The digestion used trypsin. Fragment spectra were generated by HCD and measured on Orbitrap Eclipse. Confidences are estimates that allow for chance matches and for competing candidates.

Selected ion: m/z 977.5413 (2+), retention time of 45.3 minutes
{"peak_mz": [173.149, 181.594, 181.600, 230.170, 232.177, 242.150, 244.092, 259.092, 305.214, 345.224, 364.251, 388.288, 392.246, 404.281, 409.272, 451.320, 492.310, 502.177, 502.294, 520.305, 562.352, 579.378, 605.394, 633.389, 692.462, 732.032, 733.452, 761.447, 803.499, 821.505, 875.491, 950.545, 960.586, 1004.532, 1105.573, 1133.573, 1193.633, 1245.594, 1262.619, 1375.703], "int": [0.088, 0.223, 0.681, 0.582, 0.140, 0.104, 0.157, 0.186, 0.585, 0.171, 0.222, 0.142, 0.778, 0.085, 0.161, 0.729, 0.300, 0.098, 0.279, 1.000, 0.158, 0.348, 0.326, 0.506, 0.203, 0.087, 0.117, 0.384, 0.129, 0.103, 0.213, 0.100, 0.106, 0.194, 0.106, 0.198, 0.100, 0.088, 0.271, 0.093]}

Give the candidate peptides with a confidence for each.
1. [TMTpro]-SQLQNEEELQK[TMTpro] [99%]

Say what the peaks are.
242.150 int. QL, 244.092 int. NE, 259.092 int. EE, 305.214 whole tag, 364.251 a1, 392.246 b1, 451.320 y1, 492.310 a2, 502.177 int. NEEE, 502.294 b2-H2O, 520.305 b2, 562.352 y2-NH3, 579.378 y2, 605.394 a3, 633.389 b3, 692.462 y3, 733.452 a4, 761.447 b4, 803.499 y4-H2O, 821.505 y4, 875.491 b5, 950.545 y5, 1004.532 b6, 1105.573 a7, 1133.573 b7, 1193.633 y7, 1245.594 b8-NH3, 1262.619 b8, 1375.703 b9